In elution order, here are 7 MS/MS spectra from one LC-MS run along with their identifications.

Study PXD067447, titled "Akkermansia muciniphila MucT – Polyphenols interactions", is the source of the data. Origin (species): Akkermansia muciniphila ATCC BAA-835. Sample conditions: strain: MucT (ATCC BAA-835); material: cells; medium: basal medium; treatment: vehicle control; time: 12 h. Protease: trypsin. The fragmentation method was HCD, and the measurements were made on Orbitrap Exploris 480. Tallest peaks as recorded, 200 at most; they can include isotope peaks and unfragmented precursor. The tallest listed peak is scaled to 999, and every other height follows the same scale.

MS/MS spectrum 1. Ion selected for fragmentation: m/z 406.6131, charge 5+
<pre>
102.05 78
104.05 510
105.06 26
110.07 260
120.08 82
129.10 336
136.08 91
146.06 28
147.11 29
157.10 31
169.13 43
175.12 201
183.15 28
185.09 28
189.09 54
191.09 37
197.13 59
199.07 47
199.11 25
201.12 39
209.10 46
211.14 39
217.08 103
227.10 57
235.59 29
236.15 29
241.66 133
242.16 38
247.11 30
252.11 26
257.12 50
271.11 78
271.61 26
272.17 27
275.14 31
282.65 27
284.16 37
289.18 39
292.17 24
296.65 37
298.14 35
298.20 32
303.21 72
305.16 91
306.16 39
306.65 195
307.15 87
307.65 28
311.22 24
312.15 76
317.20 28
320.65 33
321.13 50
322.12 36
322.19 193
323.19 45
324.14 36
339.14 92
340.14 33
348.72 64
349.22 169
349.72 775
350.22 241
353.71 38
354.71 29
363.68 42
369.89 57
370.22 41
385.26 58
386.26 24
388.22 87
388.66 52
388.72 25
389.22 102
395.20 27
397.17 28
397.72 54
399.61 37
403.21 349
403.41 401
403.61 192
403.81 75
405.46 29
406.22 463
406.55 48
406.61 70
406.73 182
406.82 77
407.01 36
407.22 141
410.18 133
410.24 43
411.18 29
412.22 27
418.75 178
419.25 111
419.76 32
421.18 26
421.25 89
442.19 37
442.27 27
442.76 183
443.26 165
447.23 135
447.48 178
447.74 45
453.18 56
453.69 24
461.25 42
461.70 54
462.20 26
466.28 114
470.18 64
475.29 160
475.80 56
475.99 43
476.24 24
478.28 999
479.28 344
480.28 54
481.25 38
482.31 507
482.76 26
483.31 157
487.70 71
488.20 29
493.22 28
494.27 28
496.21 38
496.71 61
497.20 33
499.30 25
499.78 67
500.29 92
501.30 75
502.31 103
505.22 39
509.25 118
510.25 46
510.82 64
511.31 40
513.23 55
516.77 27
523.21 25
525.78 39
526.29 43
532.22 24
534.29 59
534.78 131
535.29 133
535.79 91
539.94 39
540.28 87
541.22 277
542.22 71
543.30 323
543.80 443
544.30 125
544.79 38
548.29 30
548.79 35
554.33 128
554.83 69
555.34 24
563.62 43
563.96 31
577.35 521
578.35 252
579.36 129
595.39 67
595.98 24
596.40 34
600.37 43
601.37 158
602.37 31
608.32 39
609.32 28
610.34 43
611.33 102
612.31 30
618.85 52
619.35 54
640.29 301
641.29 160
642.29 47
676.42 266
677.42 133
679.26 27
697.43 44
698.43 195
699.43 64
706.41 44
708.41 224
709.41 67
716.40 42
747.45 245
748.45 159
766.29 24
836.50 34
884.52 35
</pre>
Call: KDPAHDEESALKEIYKR
Reliability: 99%
Calculated monoisotopic mass: 2028.0276 Da
Matched intensity: 23%
Bonds covered: 14 of 16
Species: Akkermansia muciniphila
Measured neutral mass: 2028.029 Da
Peak labels: 102.05 imm. E, 110.07 imm. H, 136.08 imm. Y, 175.12 y1, 227.10 b2-NH3, 275.14 b5(2+), 303.21 y2, 317.20 y7(3+), 324.14 b6-NH3(2+), 354.71 y5(2+), 369.89 y9(3+), 370.22 y9(3+) M+1, 388.66 b7-NH3(2+), 395.20 b4-NH3, 397.17 b7(2+), 403.21 precursor-NH3(5+), 403.41 precursor-NH3(5+) M+1, 403.61 precursor-NH3(5+) M+2, 403.81 precursor-NH3(5+) M+3, 406.61 precursor(5+), 406.82 precursor(5+) M+1, 407.01 precursor(5+) M+2, 410.24 y6-NH3(2+), 412.22 b4, 418.75 y6(2+), 419.25 y6(2+) M+1, 419.76 y6(2+) M+2, 453.18 b8-NH3(2+), 461.70 b8(2+), 462.20 b8(2+) M+1, 466.28 y3, 475.29 y7(2+), 475.80 y7(2+) M+1, 494.27 y12(3+), 496.21 b9-H2O(2+), 496.71 b9-NH3(2+), 497.20 b9-NH3(2+) M+1, 502.31 y8-NH3(2+), 505.22 b9(2+), 510.82 y8(2+), 532.22 b10-NH3(2+), 539.94 y13(3+), 554.33 y9(2+), 554.83 y9(2+) M+1, 563.62 y14(3+), 563.96 y14(3+) M+1, 579.36 y4, 595.98 y15(3+), 610.34 y10-NH3(2+), 618.85 y10(2+), 619.35 y10(2+) M+1, 708.41 y5, 709.41 y5 M+1, 836.50 y6
Probably co-isolated: MSNHAVVGVFR/3 at m/z 406.21, with 322.19 y2, 421.25 y3, 470.18 b4, 478.28 y4, 541.22 b5, 577.35 y5, 640.29 b6, 676.42 y6, 747.45 y7, 884.52 y8

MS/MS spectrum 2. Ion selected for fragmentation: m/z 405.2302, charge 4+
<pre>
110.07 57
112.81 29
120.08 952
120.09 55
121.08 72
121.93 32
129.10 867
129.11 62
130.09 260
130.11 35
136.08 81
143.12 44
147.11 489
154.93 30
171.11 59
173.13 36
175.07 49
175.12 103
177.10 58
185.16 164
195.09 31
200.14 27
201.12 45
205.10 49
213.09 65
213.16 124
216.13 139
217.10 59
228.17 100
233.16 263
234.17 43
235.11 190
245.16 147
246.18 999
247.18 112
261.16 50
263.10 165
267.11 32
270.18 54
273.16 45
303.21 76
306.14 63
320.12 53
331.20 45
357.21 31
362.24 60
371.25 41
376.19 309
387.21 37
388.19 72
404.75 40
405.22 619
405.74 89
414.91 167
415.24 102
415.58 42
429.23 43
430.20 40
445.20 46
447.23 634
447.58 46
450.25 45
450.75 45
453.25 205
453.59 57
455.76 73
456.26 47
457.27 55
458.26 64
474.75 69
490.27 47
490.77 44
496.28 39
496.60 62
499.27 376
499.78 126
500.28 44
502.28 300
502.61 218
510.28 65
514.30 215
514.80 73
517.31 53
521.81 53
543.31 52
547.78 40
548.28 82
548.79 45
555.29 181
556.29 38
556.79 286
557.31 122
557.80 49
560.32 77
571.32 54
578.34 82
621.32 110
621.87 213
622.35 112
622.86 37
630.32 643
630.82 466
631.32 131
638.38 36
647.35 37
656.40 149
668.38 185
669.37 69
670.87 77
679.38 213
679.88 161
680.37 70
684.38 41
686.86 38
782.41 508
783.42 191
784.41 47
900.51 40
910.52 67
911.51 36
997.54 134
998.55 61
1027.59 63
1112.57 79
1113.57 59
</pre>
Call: LFDSKNLSRVPDVK
Reliability: 99%
Calculated monoisotopic mass: 1616.8886 Da
Matched intensity: 40%
Bonds covered: 9 of 13
Species: Akkermansia muciniphila
Measured neutral mass: 1616.892 Da
Peak labels: 120.08 imm. F, 121.08 imm. F M+1, 129.10 y1-H2O, 129.11 imm. R, 130.09 y1-NH3, 130.11 y1-H2O M+1, 147.11 y1, 228.17 y2-H2O, 233.16 a2, 234.17 a2 M+1, 246.18 y2, 247.18 y2 M+1, 261.16 b2, 414.91 y11(3+), 415.24 y11(3+) M+1, 453.25 y12(3+), 457.27 y8(2+), 458.26 y4, 502.28 y13(3+), 502.61 y13(3+) M+1, 514.30 y9(2+), 514.80 y9(2+) M+1, 578.34 y10(2+), 621.87 y11(2+), 670.87 y12-NH3(2+), 679.38 y12(2+), 679.88 y12(2+) M+1, 686.86 b12(2+), 1027.59 y9
Probably co-isolated: IKVLDSLANSR/3 at m/z 405.91, with 175.12 y1, 376.19 y3, 447.23 y4, 560.32 y5, 647.35 y6, 656.40 b6

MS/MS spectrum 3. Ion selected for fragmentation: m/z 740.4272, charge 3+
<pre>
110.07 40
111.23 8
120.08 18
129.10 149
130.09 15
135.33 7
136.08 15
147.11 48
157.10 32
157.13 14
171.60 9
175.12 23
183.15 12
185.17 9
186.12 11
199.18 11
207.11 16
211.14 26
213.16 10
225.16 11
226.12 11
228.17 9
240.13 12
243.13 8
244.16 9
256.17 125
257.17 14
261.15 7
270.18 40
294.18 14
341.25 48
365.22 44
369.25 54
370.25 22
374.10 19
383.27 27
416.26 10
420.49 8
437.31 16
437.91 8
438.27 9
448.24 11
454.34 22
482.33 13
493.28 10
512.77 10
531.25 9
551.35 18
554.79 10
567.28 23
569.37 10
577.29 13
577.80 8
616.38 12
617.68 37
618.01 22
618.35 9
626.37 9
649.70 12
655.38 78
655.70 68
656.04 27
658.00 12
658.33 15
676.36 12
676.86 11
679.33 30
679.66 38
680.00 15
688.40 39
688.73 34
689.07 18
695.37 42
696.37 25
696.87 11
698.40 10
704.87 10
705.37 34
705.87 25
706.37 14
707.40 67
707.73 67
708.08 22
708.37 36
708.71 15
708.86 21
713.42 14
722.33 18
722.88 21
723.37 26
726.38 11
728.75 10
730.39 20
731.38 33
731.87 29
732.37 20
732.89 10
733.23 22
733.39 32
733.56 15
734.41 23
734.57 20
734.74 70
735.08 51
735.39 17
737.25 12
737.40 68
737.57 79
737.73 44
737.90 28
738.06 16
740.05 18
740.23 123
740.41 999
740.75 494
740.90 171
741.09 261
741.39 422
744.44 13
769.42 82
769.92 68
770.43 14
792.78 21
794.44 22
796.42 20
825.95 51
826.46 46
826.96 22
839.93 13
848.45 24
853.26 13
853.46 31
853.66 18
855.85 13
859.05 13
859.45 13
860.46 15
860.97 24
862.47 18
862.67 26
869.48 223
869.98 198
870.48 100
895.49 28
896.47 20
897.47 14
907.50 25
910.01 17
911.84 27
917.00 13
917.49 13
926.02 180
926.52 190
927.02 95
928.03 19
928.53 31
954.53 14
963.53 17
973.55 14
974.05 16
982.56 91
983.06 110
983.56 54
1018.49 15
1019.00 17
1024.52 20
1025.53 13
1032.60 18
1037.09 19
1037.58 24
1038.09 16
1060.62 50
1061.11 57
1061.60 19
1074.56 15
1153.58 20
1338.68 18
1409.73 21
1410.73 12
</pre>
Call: VGVLLSIKAGKEETVKSDAFK
Reliability: 99%
Calculated monoisotopic mass: 2218.2573 Da
Matched intensity: 44%
Bonds covered: 18 of 20
Species: Akkermansia muciniphila
Measured neutral mass: 2218.260 Da
Peak labels: 120.08 imm. F, 129.10 a2, 130.09 y1-NH3, 147.11 y1, 157.10 b2, 185.17 internal VL-CO, 186.12 internal GK, 213.16 internal VL, 228.17 a3, 256.17 b3, 257.17 b3 M+1, 270.18 internal GVL, 294.18 y2, 341.25 a4, 365.22 y3, 369.25 b4, 370.25 b4 M+1, 383.27 internal GVLL, 448.24 y8(2+), 454.34 a5, 482.33 b5, 512.77 y9(2+), 551.35 b6-H2O, 567.28 y5, 569.37 b6, 577.29 y10(2+), 655.38 y18(3+), 655.70 y18(3+) M+1, 656.04 y18(3+) M+2, 688.40 y19(3+), 688.73 y19(3+) M+1, 689.07 y19(3+) M+2, 695.37 y6, 696.37 y6 M+1, 696.87 y13-NH3(2+), 705.37 y13(2+), 705.87 y13(2+) M+1, 706.37 y13(2+) M+2, 707.40 y20(3+), 707.73 y20(3+) M+1, 708.08 y20(3+) M+2, 713.42 b14(2+), 734.41 precursor-H2O(3+), 734.74 precursor-NH3(3+), 735.08 precursor-NH3(3+) M+1, 769.42 y14(2+), 769.92 y14(2+) M+1, 794.44 y7, 825.95 y15(2+), 826.46 y15(2+) M+1, 826.96 y15(2+) M+2, 860.46 y16-H2O(2+), 860.97 y16-NH3(2+), 869.48 y16(2+), 869.98 y16(2+) M+1, 870.48 y16(2+) M+2, 895.49 y8, 917.00 y17-H2O(2+), 917.49 y17-H2O(2+) M+1, 926.02 y17(2+), 926.52 y17(2+) M+1, 927.02 y17(2+) M+2, 954.53 b19-H2O(2+), 963.53 b19(2+), 973.55 y18-H2O(2+), 974.05 y18-H2O(2+) M+1, 982.56 y18(2+), 983.06 y18(2+) M+1, 983.56 y18(2+) M+2, 1024.52 y9, 1025.53 y9 M+1, 1037.09 b20(2+), 1060.62 y20(2+), 1153.58 y10, 1338.68 y12, 1409.73 y13, 1410.73 y13 M+1

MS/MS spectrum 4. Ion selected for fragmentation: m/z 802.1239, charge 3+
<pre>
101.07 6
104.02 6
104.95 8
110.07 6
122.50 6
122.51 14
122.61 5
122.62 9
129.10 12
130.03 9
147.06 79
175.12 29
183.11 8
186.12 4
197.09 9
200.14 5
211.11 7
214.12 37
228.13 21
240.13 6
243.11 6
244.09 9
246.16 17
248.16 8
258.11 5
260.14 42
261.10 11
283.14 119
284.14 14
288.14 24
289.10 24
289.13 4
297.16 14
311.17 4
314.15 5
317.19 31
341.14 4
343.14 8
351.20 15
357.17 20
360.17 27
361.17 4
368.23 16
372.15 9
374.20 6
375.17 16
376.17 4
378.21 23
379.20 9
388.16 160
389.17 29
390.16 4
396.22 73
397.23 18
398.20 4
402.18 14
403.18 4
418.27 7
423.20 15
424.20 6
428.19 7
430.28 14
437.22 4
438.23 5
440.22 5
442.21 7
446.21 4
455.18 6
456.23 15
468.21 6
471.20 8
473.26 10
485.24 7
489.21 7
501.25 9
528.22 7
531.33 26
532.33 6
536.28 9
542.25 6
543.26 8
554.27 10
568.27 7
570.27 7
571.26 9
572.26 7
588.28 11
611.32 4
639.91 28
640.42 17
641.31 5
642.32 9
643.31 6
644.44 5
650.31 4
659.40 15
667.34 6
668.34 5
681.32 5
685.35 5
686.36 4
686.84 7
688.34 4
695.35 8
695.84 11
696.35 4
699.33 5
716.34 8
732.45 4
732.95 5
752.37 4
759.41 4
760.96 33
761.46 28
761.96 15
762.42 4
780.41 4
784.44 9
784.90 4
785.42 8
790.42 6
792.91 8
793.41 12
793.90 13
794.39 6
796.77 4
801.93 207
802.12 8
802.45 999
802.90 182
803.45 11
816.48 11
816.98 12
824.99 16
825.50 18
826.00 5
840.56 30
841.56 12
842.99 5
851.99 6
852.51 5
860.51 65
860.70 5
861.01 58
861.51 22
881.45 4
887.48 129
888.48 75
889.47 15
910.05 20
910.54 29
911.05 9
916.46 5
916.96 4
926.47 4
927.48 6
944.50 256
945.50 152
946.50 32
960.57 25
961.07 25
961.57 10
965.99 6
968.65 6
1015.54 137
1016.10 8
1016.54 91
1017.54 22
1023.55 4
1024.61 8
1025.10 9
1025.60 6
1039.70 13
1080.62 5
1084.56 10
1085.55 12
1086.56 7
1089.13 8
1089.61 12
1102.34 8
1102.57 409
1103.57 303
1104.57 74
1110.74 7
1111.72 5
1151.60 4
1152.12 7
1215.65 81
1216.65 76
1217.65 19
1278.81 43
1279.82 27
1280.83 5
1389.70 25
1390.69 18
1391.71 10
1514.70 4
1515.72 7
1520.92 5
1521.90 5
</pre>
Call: INEQTVAQGGQPAAAKPVLLGITK
Reliability: 90%
Calculated monoisotopic mass: 2403.3486 Da
Matched intensity: 13%
Bonds covered: 16 of 23
Species: Akkermansia muciniphila
Measured neutral mass: 2403.350 Da
Peak labels: 101.07 imm. Q, 129.10 y1-H2O, 200.14 a2, 211.11 b2-NH3, 228.13 b2, 248.16 y2, 357.17 b3, 418.27 y4, 468.21 b4-NH3, 485.24 b4, 568.27 b5-H2O, 639.91 y13(2+), 640.42 y13(2+) M+1, 644.44 y6, 667.34 b6-H2O, 668.34 b6-NH3, 685.35 b6, 732.45 y15(2+), 732.95 y15(2+) M+1, 760.96 y16(2+), 761.46 y16(2+) M+1, 816.48 y17-NH3(2+), 816.98 y17-NH3(2+) M+1, 824.99 y17(2+), 825.50 y17(2+) M+1, 826.00 y17(2+) M+2, 840.56 y8, 841.56 y8 M+1, 851.99 y18-NH3(2+), 860.51 y18(2+), 861.01 y18(2+) M+1, 861.51 y18(2+) M+2, 910.05 y19(2+), 910.54 y19(2+) M+1, 911.05 y19(2+) M+2, 960.57 y20(2+), 961.07 y20(2+) M+1, 961.57 y20(2+) M+2, 968.65 y9, 1024.61 y21(2+), 1039.70 y10, 1080.62 y22-NH3(2+), 1089.13 y22(2+), 1110.74 y11, 1278.81 y13, 1279.82 y13 M+1, 1280.83 y13 M+2, 1520.92 y16

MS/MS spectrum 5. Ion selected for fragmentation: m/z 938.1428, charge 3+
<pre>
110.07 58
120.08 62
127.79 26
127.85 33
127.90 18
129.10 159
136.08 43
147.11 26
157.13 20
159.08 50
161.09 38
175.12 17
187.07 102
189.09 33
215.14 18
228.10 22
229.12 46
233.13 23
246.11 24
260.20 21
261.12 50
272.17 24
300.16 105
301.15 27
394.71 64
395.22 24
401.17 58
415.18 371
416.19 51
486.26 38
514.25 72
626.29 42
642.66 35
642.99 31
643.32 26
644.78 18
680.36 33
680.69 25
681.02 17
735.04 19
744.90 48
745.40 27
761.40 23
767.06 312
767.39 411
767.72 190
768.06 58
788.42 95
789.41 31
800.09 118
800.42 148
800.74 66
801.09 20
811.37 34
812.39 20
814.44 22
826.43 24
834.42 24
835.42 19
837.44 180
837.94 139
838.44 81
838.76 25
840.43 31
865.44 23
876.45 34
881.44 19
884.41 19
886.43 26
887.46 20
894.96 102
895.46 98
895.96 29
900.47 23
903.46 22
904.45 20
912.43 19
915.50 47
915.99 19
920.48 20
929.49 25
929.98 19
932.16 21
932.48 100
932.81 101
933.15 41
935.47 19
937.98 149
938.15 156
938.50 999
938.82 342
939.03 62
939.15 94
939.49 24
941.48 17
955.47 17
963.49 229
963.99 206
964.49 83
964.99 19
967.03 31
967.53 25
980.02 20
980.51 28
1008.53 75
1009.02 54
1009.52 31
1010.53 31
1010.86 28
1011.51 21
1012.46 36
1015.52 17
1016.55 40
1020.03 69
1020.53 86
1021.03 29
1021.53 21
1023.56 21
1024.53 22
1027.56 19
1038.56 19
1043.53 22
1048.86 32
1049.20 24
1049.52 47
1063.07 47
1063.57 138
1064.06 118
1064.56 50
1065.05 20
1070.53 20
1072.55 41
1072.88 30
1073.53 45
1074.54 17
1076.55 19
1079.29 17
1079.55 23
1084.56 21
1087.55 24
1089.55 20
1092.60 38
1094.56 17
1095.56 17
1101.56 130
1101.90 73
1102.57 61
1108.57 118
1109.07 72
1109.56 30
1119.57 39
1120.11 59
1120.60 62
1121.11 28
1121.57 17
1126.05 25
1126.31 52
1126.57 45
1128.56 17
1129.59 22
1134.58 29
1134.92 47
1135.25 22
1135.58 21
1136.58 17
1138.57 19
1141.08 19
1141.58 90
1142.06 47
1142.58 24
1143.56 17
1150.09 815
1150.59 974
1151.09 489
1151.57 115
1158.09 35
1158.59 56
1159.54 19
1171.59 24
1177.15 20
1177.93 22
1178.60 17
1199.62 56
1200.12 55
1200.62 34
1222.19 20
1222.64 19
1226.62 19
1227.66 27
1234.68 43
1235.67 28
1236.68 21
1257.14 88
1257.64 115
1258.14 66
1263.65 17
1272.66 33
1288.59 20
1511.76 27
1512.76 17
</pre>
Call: DAIDVPYLHDGQPYVLIDTAGMRPR
Reliability: 99%
Calculated monoisotopic mass: 2811.4014 Da
Matched intensity: 45%
Bonds covered: 15 of 24
Species: Akkermansia muciniphila
Measured neutral mass: 2811.407 Da
Peak labels: 110.07 imm. H, 136.08 imm. Y, 159.08 a2, 175.12 y1, 187.07 b2, 229.12 internal ID, 233.13 internal PY-CO, 261.12 internal PY, 272.17 y2, 300.16 b3, 394.71 y7(2+), 395.22 y7(2+) M+1, 415.18 b4, 416.19 b4 M+1, 486.26 a5, 514.25 b5, 626.29 internal PYLHD, 744.90 y13(2+), 745.40 y13(2+) M+1, 788.42 y7, 837.44 y15(2+), 837.94 y15(2+) M+1, 838.44 y15(2+) M+2, 886.43 y8-NH3, 887.46 b8, 894.96 y16(2+), 895.46 y16(2+) M+1, 895.96 y16(2+) M+2, 903.46 y8, 932.48 precursor-NH3(3+), 932.81 precursor-NH3(3+) M+1, 933.15 precursor-NH3(3+) M+2, 955.47 b17(2+), 963.49 y17(2+), 963.99 y17(2+) M+1, 964.49 y17(2+) M+2, 964.99 y17(2+) M+3, 1011.51 y18-NH3(2+), 1016.55 y9, 1020.03 y18(2+), 1020.53 y18(2+) M+1, 1021.03 y18(2+) M+2, 1021.53 y18(2+) M+3, 1024.53 b9, 1101.56 y19(2+), 1141.08 y20-H2O(2+), 1141.58 y20-NH3(2+), 1150.09 y20(2+), 1150.59 y20(2+) M+1, 1151.09 y20(2+) M+2, 1199.62 y21(2+), 1200.12 y21(2+) M+1, 1200.62 y21(2+) M+2, 1257.14 y22(2+), 1257.64 y22(2+) M+1, 1258.14 y22(2+) M+2

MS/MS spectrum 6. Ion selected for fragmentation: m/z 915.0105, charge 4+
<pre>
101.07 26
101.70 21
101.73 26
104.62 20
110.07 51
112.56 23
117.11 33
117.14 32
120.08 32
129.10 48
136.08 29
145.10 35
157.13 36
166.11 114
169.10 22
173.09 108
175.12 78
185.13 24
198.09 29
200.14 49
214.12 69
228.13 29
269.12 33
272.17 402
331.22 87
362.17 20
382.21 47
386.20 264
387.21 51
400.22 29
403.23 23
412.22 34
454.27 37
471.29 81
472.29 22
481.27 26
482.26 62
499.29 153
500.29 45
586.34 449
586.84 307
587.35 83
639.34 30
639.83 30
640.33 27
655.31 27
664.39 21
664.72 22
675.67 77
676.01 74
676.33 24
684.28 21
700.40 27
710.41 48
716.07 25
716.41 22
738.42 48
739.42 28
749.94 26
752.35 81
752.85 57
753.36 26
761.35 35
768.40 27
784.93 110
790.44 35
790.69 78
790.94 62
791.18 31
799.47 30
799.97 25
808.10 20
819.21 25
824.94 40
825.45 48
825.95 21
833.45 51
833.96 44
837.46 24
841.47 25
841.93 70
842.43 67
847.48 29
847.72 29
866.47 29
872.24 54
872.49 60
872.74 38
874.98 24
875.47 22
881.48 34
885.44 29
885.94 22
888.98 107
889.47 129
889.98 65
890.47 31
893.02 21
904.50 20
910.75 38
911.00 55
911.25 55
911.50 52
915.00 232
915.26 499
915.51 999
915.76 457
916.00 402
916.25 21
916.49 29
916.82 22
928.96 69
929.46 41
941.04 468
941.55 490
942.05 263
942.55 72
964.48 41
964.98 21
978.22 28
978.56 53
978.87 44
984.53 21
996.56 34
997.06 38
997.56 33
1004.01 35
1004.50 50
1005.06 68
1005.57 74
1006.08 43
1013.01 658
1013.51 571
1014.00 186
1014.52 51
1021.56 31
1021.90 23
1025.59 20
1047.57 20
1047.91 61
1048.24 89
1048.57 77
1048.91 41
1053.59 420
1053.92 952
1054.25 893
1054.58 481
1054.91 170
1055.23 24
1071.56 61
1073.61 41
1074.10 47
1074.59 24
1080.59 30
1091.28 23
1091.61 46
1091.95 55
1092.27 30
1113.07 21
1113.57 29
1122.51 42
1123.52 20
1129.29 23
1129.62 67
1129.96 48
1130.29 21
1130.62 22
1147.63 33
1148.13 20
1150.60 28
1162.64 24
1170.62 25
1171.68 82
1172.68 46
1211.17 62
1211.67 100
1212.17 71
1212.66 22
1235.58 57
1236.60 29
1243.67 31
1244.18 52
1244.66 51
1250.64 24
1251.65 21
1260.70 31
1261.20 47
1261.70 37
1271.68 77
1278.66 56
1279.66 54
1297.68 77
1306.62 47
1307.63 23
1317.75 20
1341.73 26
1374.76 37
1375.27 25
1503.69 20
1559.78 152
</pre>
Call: TAVNIPEGKNLVGAFHQPSVVVIDPTTLVTLDRR
Reliability: 90%
Calculated monoisotopic mass: 3656.0050 Da
Matched intensity: 47%
Bonds covered: 16 of 33
Species: Akkermansia muciniphila
Measured neutral mass: 3656.013 Da
Peak labels: 101.07 imm. Q, 110.07 imm. H, 120.08 imm. F, 145.10 a2, 166.11 y2(2+), 173.09 b2, 175.12 y1, 228.13 internal VGA, 331.22 y2, 386.20 b4, 387.21 b4 M+1, 412.22 internal PEGK, 471.29 a5, 472.29 a5 M+1, 481.27 b5-H2O, 482.26 b5-NH3, 499.29 b5, 500.29 b5 M+1, 586.34 y10(2+), 586.84 y10(2+) M+1, 587.35 y10(2+) M+2, 639.34 internal PEGKNL, 700.40 y12(2+), 716.07 y19(3+), 716.41 y19(3+) M+1, 749.94 y13(2+), 799.47 y14(2+), 799.97 y14(2+) M+1, 824.94 b16(2+), 825.45 b16(2+) M+1, 825.95 b16(2+) M+2, 888.98 b17(2+), 889.47 b17(2+) M+1, 889.98 b17(2+) M+2, 890.47 b17(2+) M+3, 910.75 precursor-NH3(4+), 911.00 precursor-NH3(4+) M+1, 911.25 precursor-NH3(4+) M+2, 911.50 precursor-NH3(4+) M+3, 941.04 y17(2+), 941.55 y17(2+) M+1, 942.05 y17(2+) M+2, 942.55 y17(2+) M+3, 978.22 y27(3+), 978.56 y27(3+) M+1, 996.56 y18-NH3(2+), 997.06 y18-NH3(2+) M+1, 997.56 y18-NH3(2+) M+2, 1005.06 y18(2+), 1005.57 y18(2+) M+1, 1006.08 y18(2+) M+2, 1053.59 y29(3+), 1053.92 y29(3+) M+1, 1054.25 y29(3+) M+2, 1054.58 y29(3+) M+3, 1073.61 y19(2+), 1091.28 y30(3+), 1091.61 y30(3+) M+1, 1091.95 y30(3+) M+2, 1092.27 y30(3+) M+3, 1129.29 y31(3+), 1129.62 b22(2+), 1171.68 y10, 1172.68 y10 M+1, 1211.17 y22(2+), 1211.67 y22(2+) M+1, 1212.17 y22(2+) M+2, 1243.67 b24(2+), 1244.18 b24(2+) M+1, 1260.70 y23(2+), 1261.20 y23(2+) M+1, 1261.70 y23(2+) M+2
Probably co-isolated: ALGYMEKPCEIAQSIPASSPEDFNAKLLHDLDR/4 at m/z 915.45, with 185.13 b2, 403.23 y3, 655.31 y5, 768.40 y6, 881.48 y7, 1235.58 b11, 1306.62 b12, 1341.73 y11

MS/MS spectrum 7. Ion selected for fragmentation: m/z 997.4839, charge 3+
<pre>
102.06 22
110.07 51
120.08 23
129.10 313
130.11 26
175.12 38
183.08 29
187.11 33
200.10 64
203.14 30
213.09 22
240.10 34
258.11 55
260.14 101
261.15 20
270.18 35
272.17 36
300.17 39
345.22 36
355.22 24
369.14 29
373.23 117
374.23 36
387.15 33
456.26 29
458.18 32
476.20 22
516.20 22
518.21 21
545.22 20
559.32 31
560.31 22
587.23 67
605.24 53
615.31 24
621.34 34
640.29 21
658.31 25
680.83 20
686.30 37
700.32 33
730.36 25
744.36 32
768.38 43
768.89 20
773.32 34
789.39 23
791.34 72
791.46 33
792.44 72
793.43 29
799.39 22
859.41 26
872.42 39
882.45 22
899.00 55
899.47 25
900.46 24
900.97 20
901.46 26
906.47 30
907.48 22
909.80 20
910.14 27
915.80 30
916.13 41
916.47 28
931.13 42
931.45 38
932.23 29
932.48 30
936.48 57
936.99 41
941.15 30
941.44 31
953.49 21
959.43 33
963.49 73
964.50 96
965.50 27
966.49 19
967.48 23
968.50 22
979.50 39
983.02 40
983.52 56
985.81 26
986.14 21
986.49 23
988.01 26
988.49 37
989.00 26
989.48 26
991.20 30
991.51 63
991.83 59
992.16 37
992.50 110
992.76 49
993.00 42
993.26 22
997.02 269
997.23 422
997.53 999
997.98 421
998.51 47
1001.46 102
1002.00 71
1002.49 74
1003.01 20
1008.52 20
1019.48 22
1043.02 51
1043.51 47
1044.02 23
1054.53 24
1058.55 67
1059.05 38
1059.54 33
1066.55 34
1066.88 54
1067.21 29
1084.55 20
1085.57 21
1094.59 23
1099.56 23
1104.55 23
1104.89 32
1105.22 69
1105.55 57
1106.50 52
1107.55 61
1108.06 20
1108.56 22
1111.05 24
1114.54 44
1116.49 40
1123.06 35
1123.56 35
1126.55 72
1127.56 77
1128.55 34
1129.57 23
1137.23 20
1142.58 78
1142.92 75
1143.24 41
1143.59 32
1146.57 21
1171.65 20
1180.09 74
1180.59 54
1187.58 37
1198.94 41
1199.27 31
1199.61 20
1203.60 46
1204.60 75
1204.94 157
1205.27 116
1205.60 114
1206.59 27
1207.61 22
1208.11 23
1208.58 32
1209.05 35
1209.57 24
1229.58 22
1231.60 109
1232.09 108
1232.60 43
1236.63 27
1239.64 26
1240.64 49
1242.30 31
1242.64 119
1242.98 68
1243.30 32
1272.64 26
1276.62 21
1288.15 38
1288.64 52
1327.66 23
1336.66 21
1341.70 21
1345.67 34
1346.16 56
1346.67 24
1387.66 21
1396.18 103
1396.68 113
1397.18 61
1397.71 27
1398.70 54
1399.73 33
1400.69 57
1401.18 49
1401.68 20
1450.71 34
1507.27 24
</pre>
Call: AQTDLCNELMAQALKAQEEGRTEEVGR
Reliability: 90%
Calculated monoisotopic mass: 2989.4233 Da
Matched intensity: 14%
Bonds covered: 11 of 26
Species: Akkermansia muciniphila
Measured neutral mass: 2989.430 Da
Peak labels: 102.06 imm. E, 175.12 y1, 183.08 b2-NH3, 200.10 b2, 680.83 y12(2+), 936.48 y17(2+), 936.99 y17(2+) M+1, 1002.00 y18(2+), 1058.55 y19(2+), 1059.05 y19(2+) M+1, 1114.54 y20-NH3(2+), 1123.06 y20(2+), 1123.56 y20(2+) M+1, 1180.09 y21(2+), 1180.59 y21(2+) M+1, 1231.60 y22(2+), 1232.09 y22(2+) M+1, 1232.60 y22(2+) M+2, 1288.15 y23(2+), 1288.64 y23(2+) M+1, 1336.66 y24-H2O(2+), 1345.67 y24(2+), 1346.16 y24(2+) M+1, 1346.67 y24(2+) M+2, 1387.66 y25-NH3(2+), 1396.18 y25(2+), 1396.68 y25(2+) M+1, 1397.18 y25(2+) M+2
Probably co-isolated: MKIWLDGKLVEQEEAKTSVFDHGTLYGDGIFEGIR/4 at m/z 996.26, with 260.14 b2, 345.22 y3, 373.23 b3, 621.34 y5, 906.47 y8, 963.49 y9, 1126.55 y10, 1239.64 y11, 1397.71 y13